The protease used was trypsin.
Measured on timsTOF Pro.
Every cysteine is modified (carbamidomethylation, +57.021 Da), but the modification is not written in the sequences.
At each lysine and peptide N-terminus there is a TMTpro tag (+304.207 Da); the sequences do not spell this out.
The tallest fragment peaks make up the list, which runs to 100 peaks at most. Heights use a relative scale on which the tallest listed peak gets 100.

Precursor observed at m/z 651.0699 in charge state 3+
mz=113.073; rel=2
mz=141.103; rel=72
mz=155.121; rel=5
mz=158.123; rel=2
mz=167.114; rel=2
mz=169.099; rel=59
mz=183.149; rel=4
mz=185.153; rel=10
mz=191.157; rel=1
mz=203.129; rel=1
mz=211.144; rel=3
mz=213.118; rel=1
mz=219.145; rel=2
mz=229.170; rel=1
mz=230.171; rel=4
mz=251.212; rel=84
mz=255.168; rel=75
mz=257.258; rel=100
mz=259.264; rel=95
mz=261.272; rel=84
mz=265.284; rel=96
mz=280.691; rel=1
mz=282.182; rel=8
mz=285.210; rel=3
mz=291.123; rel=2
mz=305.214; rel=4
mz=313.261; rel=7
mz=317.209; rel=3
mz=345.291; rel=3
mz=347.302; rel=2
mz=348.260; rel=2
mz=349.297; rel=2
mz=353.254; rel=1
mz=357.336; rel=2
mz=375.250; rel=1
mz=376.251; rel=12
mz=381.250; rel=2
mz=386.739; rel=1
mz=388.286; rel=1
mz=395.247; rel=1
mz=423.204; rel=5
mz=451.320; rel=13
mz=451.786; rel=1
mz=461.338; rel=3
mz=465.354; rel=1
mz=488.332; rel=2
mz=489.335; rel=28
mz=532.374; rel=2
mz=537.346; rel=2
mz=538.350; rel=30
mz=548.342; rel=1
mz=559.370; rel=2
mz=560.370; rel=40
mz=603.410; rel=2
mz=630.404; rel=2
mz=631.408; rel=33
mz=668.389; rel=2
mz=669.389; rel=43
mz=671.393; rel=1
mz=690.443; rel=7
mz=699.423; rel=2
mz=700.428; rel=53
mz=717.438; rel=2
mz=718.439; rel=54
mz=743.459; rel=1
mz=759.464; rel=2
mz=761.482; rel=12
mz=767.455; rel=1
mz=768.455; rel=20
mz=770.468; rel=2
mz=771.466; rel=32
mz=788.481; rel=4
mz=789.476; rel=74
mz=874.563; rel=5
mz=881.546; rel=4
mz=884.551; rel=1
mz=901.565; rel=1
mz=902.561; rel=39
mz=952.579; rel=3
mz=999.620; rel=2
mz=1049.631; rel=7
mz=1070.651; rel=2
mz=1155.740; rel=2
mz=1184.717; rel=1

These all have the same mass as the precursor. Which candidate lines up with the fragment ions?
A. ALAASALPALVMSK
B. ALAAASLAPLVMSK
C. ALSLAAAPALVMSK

A, sequence ALAASALPALVMSK.

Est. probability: 0.99
Assignments:
789.476: b_6
718.439: b_5
700.428: b_5-H2O
669.389: y_3
560.370: b_3
902.561: b_7
631.408: b_4
771.466: b_6-H2O
538.350: y_2
489.335: b_2
768.455: y_4
451.320: y_1
376.251: b_1
761.482: a_6
282.182: int(ALP)
690.443: a_5
1049.631: y_7
874.563: a_7
881.546: y_5
788.481: y_13 2+
305.214: whole tag
952.579: y_6
461.338: a_2
603.410: a_4
348.260: a_1
999.620: b_8
1070.651: b_9
381.250: int(PALV)
532.374: a_3
884.551: b_7-H2O